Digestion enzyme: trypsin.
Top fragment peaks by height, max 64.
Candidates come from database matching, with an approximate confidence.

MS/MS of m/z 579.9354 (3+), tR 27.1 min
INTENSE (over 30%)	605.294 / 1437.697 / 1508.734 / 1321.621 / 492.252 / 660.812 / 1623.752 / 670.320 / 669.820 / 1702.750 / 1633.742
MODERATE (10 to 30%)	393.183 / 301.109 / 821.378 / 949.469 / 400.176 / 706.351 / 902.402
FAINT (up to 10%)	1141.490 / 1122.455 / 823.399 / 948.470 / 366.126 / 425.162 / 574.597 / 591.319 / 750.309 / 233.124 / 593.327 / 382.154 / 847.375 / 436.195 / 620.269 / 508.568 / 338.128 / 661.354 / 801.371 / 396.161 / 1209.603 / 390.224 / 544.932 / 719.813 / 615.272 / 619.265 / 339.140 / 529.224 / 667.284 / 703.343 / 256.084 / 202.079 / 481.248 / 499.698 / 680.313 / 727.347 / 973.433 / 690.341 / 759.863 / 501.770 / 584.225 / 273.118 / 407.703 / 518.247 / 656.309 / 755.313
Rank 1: NDAVEPYKDDVVMSR
P(correct): 0.99
Molecular formula: C73H116N20O27S
Calculated monoisotopic mass: 1736.8039 Da
Share of listed intensity explained: 70%
Cleavages seen: 11 of 14
Measured neutral mass: 1736.784 Da
Order taken from the database: P6-Y7, M13-R15
Fragment matches:
393.183 → y3
492.252 → y4
591.319 → y5
706.351 → y6
821.378 → y7
949.469 → y8
1209.603 → y10
605.294 → y10^2
669.820 → y11^2
1437.697 → y12
1508.734 → y13
1623.752 → y14
301.109 → b3
400.176 → b4
529.224 → b5
1321.621 → y11-NH3
660.812 → y11-H2O^2
615.272 → b11-NH3^2
202.079 → a2
273.118 → a3
619.265 → internal PYKDD
670.320 → y11^2+i